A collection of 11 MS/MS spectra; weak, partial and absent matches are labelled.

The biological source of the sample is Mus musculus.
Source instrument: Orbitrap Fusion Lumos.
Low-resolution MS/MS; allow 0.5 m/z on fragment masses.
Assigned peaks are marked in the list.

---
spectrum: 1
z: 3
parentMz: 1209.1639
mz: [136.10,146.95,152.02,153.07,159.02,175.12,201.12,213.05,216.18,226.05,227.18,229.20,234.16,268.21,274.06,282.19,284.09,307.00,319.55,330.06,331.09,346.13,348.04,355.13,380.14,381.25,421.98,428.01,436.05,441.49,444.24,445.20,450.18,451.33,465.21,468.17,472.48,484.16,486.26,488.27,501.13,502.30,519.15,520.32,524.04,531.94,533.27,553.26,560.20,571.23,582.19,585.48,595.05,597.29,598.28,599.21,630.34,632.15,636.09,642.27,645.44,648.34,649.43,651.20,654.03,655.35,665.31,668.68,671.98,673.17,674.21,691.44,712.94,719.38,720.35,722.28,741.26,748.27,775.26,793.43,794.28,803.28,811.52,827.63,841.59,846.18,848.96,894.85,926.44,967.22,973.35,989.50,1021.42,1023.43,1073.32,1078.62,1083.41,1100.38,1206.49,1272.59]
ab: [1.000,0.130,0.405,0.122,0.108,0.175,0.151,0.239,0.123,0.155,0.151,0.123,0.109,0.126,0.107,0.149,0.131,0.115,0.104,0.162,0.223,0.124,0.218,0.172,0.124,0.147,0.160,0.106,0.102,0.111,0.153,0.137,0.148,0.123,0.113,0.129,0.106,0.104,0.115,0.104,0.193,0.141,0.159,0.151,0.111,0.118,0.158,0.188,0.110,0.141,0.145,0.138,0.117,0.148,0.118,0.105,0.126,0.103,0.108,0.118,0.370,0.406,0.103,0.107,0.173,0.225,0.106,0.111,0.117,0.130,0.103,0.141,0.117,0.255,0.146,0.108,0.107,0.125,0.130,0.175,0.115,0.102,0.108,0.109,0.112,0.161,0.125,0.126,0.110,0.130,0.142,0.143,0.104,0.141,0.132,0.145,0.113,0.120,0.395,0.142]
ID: none found

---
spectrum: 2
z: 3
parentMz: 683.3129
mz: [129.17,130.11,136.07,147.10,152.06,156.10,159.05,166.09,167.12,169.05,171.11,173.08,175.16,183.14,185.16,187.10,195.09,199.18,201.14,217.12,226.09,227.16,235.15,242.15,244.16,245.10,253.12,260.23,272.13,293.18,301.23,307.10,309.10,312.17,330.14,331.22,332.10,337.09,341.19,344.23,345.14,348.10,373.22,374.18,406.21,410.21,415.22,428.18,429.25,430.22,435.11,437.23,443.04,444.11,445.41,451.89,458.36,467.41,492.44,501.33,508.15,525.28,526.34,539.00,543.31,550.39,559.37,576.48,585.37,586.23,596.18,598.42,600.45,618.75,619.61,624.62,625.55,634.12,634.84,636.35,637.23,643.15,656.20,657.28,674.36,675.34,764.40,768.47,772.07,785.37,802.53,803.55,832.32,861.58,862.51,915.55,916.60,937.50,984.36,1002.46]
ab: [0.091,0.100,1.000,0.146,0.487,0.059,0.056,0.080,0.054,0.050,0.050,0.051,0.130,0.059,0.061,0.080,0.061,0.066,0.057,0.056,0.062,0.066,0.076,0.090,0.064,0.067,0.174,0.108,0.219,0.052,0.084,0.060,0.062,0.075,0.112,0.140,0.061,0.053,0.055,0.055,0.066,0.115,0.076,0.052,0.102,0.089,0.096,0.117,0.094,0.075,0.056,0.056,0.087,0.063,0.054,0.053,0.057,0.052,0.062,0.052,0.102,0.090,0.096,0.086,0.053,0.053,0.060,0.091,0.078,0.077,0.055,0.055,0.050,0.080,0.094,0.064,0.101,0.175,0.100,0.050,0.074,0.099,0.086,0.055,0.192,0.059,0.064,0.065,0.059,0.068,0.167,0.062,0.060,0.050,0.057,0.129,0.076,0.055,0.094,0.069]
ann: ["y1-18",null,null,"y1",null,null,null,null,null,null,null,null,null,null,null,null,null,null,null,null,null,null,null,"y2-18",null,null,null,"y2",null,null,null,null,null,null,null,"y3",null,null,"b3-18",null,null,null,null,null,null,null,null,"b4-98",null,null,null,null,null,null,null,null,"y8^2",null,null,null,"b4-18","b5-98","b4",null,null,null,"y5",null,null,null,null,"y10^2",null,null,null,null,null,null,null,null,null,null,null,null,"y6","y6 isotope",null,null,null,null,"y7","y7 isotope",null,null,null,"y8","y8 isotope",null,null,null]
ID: KETS[Phospho]PETS[Phospho]LIQDEVALK
Estimated confidence: unlikely, 25%
Runners-up: KETS[Phospho]PET[Phospho]SLIQDEVALK - unlikely, 20%; KET[Phospho]S[Phospho]PETSLIQDEVALK - unlikely, 20%; KET[Phospho]SPETS[Phospho]LIQDEVALK - unlikely, 15%
The doubt is over which residue is modified.

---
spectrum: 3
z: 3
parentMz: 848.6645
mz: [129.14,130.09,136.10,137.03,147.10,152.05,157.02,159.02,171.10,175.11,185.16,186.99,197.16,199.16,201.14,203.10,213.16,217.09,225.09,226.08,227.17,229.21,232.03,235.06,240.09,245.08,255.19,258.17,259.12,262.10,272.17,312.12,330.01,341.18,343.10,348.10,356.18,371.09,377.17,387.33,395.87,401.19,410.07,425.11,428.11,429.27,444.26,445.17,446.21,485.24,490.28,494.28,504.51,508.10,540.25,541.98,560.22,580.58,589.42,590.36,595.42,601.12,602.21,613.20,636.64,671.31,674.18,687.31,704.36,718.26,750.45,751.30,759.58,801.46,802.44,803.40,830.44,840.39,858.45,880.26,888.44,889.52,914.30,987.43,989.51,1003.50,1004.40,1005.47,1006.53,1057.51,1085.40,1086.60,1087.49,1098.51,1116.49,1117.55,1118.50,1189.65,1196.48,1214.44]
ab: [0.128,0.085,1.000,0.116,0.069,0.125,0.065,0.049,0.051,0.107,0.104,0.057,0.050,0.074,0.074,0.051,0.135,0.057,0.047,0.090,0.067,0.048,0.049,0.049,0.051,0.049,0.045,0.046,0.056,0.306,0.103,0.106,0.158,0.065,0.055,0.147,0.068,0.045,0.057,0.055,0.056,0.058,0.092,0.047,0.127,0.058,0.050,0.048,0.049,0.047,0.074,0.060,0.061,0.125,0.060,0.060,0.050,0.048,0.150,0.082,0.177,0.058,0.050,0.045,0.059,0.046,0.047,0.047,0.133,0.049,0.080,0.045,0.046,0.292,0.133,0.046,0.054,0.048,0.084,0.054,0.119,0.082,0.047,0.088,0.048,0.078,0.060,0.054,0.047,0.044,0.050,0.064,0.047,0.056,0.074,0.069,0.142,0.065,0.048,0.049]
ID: unidentified

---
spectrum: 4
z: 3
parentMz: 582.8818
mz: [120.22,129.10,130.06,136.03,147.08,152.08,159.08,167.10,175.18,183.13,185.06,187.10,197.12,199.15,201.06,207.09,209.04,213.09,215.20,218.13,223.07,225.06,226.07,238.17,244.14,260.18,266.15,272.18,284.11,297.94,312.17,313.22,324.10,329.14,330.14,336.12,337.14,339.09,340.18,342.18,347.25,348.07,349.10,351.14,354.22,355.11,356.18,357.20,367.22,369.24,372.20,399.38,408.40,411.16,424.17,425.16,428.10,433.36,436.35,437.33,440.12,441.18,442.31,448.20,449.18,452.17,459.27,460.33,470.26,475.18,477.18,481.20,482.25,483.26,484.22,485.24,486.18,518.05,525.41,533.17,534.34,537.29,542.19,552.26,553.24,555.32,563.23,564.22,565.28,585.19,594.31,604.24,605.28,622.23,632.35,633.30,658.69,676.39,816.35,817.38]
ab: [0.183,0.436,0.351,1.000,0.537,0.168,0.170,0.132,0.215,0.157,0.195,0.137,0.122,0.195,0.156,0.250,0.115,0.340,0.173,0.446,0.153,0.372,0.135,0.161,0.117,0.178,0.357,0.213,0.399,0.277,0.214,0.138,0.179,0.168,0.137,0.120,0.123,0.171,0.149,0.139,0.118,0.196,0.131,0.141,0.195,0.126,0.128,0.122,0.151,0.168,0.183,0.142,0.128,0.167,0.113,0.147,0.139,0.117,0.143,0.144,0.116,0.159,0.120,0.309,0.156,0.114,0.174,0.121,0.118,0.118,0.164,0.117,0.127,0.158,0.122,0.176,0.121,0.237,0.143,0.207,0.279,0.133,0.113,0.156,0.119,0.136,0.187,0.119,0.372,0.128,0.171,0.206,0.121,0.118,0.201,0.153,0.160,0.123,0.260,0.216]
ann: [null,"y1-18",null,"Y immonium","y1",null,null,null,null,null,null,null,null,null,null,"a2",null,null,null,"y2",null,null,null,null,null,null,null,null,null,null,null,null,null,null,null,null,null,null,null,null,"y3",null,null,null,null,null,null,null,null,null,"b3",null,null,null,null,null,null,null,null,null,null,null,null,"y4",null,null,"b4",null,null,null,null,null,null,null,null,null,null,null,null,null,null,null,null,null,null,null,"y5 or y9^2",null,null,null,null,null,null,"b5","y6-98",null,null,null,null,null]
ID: FSHSYLS[Phospho]DS[Phospho]DTEAK
Estimated confidence: confident, 98%
Runners-up: none
Formula: C68H101N17O33P2 | Calculated monoisotopic mass: 1745.6223 Da | Share of listed intensity explained: 21% | Backbone bonds with an ion: 7 of 13 | Taxon: Mus musculus

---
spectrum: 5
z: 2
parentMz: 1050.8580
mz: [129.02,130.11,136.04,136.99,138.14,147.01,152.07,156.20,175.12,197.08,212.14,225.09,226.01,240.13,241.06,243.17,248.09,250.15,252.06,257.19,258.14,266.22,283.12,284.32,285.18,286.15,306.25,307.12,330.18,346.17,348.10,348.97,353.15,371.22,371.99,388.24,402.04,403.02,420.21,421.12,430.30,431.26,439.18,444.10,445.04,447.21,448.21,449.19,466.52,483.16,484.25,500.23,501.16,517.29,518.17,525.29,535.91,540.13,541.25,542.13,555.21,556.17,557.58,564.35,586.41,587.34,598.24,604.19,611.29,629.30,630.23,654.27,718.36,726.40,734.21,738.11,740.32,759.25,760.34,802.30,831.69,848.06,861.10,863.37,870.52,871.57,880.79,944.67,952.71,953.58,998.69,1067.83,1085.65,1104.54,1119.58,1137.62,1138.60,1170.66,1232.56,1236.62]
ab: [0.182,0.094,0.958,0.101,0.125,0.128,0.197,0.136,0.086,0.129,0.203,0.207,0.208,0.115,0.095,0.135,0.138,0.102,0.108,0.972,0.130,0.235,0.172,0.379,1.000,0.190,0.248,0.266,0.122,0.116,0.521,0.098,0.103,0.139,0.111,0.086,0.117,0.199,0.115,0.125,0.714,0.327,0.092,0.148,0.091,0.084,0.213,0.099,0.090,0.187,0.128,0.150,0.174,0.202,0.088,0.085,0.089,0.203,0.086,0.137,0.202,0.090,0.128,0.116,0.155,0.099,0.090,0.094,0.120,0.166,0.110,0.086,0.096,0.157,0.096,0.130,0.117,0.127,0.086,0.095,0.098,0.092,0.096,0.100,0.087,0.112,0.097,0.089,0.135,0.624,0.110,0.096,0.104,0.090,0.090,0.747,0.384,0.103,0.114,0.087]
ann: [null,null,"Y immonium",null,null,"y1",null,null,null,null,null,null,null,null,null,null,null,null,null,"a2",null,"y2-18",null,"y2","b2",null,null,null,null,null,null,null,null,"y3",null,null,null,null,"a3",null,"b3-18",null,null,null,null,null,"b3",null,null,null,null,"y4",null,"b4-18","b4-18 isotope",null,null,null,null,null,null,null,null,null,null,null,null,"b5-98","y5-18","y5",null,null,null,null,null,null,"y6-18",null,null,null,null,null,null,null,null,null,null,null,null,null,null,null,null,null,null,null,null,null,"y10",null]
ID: HFYSS[Phospho]S[Phospho]ESEEEEESHK
Estimated confidence: unlikely, 35%
Runners-up: HFYS[Phospho]SS[Phospho]ESEEEEESHK - unlikely, 30%; HFYSS[Phospho]SES[Phospho]EEEEESHK - unlikely, 10%; HFYS[Phospho]S[Phospho]SESEEEEESHK - unlikely, 10%
The doubt is over which residue is modified.
Taxon: Mus musculus

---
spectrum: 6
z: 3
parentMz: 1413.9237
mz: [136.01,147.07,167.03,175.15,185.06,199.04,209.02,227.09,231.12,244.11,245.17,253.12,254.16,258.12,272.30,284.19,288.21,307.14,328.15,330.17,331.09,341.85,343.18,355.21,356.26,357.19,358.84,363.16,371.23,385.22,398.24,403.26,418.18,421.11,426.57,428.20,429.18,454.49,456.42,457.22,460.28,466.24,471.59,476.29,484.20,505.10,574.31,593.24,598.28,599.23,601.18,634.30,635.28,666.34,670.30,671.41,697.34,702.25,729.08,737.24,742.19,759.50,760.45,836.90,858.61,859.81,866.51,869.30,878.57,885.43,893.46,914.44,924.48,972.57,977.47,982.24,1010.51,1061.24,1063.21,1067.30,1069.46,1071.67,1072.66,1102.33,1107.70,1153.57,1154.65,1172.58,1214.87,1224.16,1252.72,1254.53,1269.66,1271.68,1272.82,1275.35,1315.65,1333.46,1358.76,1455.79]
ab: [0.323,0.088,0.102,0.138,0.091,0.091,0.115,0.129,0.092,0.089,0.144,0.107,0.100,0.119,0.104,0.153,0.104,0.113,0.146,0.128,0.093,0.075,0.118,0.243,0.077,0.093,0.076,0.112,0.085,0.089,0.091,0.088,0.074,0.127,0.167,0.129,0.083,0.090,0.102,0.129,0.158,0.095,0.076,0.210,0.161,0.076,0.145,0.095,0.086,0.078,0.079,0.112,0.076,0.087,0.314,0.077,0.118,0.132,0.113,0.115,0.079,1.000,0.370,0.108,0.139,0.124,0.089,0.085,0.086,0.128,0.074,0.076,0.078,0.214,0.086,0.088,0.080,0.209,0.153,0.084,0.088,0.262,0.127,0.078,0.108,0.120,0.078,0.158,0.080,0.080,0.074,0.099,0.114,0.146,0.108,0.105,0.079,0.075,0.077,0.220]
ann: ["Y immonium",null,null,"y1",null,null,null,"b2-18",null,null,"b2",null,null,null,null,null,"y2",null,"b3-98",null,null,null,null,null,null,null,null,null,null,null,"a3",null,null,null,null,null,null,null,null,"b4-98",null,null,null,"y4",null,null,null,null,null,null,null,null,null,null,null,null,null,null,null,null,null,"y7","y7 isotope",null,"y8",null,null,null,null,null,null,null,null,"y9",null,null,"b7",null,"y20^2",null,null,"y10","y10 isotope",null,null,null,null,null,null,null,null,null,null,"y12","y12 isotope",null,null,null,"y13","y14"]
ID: DET[Phospho]EYEYSGSEEEEEEVPEQEGEPSSIVNVPGESTLR with an M+1 precursor
Estimated confidence: possible, 50%
Runners-up: DETEYEYS[Phospho]GSEEEEEEVPEQEGEPSSIVNVPGESTLR with an M+1 precursor - unlikely, 15%; DETEY[Phospho]EYSGSEEEEEEVPEQEGEPSSIVNVPGESTLR with an M+1 precursor - unlikely, 15%; DETEYEYSGS[Phospho]EEEEEEVPEQEGEPSSIVNVPGESTLR with an M+1 precursor - unlikely, 10%
The doubt is over which residue is modified.
Taxon: Mus musculus

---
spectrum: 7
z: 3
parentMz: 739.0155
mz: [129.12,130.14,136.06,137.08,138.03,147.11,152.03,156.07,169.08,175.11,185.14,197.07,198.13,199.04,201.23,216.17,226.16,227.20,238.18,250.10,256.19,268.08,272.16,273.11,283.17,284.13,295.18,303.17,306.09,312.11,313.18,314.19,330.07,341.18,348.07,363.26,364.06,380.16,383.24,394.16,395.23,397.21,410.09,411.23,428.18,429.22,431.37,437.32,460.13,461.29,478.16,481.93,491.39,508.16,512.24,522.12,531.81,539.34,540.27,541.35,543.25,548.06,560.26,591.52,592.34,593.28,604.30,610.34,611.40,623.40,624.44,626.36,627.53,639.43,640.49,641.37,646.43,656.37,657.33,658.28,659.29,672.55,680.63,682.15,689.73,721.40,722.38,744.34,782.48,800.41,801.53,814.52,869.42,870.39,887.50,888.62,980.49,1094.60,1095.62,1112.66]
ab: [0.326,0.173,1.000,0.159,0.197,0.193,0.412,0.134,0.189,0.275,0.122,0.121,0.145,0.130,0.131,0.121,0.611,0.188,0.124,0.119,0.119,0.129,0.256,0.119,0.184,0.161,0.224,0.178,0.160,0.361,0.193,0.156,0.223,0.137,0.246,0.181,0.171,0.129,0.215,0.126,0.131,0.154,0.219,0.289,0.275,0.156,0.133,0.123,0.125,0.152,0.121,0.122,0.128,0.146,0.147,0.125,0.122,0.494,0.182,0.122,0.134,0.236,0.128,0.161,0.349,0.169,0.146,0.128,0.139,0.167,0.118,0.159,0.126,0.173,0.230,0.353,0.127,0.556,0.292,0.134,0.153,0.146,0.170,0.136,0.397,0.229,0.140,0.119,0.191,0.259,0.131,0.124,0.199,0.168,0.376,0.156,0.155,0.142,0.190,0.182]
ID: not identified

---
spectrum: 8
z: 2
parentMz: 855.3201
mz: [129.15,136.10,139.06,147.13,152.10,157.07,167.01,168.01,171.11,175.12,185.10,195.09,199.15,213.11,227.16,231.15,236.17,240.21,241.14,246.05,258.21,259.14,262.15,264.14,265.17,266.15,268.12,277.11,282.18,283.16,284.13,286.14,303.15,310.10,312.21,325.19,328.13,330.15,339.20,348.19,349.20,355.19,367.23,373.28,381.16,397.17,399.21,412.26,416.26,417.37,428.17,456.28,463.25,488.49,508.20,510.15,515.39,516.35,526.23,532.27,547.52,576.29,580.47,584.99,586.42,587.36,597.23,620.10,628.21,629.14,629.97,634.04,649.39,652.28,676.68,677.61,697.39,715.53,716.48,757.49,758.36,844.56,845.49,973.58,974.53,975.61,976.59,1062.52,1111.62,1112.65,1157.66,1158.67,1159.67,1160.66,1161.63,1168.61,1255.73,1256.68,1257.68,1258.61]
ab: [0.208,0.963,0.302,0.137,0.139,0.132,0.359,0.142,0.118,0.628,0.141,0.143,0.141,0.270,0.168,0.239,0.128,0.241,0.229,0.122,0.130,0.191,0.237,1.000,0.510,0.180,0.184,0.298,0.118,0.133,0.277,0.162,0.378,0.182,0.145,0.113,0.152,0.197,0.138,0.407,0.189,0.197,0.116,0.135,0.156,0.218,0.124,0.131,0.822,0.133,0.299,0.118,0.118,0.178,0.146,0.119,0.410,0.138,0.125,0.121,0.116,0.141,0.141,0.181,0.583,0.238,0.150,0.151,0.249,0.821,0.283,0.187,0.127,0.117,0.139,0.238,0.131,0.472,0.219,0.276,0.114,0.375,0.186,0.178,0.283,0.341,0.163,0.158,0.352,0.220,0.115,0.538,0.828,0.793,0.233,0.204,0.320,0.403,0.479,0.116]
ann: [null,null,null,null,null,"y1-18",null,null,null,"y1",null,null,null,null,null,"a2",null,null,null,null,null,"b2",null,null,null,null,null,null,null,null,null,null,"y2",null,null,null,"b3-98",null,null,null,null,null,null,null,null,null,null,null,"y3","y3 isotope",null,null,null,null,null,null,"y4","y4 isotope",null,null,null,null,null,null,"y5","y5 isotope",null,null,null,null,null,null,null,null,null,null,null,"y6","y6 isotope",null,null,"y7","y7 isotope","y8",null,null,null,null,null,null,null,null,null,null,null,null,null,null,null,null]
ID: EES[Phospho]GS[Phospho]SEEEAVLQR
Estimated confidence: possible, 40%
Runners-up: EESGS[Phospho]S[Phospho]EEEAVLQR - unlikely, 30%; EES[Phospho]GSS[Phospho]EEEAVLQR - unlikely, 25%
The doubt is over which residue is modified.
Taxon: Mus musculus

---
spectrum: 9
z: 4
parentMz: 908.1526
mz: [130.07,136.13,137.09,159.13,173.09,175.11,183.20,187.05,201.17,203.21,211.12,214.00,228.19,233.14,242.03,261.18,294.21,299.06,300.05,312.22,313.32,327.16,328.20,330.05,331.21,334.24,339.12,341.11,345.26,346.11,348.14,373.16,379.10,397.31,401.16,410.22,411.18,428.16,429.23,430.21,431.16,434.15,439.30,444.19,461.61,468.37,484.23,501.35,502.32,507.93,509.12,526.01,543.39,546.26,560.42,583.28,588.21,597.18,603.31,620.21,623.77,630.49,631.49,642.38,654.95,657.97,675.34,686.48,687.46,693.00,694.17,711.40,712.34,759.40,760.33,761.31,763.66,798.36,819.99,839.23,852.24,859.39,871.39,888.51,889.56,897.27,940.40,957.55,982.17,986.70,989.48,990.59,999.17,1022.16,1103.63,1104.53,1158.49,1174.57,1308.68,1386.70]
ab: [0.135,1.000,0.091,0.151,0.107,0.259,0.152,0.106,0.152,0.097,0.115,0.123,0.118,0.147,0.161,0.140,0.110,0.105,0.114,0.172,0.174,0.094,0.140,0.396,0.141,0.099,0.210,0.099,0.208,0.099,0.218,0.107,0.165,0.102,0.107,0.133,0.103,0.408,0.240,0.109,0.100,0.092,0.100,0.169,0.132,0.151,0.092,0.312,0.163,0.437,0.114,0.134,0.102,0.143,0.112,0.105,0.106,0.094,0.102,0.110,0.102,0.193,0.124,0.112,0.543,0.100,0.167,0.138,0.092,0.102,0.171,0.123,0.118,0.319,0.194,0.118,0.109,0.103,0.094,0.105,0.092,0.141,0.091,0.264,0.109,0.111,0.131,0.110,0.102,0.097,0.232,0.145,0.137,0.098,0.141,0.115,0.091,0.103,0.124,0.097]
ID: unidentified

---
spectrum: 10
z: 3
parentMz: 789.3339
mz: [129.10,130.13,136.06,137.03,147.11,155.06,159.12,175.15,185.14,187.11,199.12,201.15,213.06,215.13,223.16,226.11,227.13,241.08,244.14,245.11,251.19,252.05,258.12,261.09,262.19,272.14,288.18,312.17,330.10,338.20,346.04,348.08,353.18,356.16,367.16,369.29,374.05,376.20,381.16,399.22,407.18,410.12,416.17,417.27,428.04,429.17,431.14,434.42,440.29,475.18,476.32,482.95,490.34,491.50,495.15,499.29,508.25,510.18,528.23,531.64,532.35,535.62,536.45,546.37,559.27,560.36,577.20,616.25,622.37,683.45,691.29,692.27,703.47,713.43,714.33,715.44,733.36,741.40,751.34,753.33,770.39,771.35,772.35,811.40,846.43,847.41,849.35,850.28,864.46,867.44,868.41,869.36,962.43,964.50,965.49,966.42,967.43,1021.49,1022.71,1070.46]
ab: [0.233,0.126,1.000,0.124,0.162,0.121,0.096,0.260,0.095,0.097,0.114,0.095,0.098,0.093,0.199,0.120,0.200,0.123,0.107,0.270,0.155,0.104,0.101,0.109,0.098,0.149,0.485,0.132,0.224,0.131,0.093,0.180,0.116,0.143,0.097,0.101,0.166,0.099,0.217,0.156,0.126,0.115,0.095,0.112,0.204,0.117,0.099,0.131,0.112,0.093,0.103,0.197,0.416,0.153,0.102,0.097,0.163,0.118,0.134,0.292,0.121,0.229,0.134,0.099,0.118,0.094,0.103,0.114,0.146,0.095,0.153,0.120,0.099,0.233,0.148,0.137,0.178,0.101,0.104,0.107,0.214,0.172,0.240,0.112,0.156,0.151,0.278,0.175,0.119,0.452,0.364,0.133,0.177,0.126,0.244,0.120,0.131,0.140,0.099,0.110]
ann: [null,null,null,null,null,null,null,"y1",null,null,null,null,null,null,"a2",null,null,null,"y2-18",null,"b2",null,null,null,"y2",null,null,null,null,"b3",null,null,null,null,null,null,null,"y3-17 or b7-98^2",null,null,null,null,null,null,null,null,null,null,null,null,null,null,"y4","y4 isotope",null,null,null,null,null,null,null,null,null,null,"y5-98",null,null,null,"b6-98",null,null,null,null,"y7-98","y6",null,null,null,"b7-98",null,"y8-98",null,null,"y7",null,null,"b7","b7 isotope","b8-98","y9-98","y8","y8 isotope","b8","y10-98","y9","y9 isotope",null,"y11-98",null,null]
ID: HISSS[Phospho]QELLGDGPPGPGS[Phospho]PMSR
Estimated confidence: likely, 70%
Runners-up: HISS[Phospho]SQELLGDGPPGPGS[Phospho]PMSR - unlikely, 25%; HIS[Phospho]SSQELLGDGPPGPGS[Phospho]PMSR - unlikely, 5%
The doubt is over which residue is modified.
Taxon: Mus musculus

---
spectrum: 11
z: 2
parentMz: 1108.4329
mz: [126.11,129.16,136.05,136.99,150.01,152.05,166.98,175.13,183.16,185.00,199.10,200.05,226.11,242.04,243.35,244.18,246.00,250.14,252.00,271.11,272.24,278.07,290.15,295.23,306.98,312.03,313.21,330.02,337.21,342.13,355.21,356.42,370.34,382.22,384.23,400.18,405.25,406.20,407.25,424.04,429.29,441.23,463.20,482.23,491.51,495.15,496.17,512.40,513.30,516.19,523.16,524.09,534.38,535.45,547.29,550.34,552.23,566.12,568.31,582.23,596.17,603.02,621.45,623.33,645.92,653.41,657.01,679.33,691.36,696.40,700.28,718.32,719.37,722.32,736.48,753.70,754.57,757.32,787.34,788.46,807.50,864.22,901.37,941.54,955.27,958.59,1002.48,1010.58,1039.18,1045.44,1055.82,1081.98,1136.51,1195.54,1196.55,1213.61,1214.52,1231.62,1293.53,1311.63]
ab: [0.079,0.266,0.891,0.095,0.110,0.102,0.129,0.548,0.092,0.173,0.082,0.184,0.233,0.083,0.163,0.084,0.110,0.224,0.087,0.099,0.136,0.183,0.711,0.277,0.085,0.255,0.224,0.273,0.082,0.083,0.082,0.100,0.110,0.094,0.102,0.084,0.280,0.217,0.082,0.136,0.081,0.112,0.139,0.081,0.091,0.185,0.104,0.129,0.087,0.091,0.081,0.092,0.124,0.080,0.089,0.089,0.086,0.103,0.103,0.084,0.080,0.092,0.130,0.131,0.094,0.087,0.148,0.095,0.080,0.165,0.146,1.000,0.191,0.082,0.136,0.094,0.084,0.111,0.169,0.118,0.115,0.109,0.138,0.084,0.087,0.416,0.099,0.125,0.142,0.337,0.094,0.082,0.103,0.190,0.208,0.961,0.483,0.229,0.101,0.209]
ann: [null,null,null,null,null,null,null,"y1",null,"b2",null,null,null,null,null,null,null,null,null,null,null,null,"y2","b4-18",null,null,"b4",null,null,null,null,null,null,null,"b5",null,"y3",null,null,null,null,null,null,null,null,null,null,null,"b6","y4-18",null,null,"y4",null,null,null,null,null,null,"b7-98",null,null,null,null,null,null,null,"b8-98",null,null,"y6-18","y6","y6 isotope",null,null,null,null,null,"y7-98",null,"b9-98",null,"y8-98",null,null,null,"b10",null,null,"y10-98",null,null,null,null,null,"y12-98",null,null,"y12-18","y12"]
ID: LAAGAES[Phospho]PQPASGNS[Phospho]PSEDDR
Estimated confidence: confident, 98%
Runners-up: none
Formula: C82H132N26O42P2 | Calculated monoisotopic mass: 2214.8468 Da | Share of listed intensity explained: 37% | Backbone bonds with an ion: 11 of 20 | Taxon: Mus musculus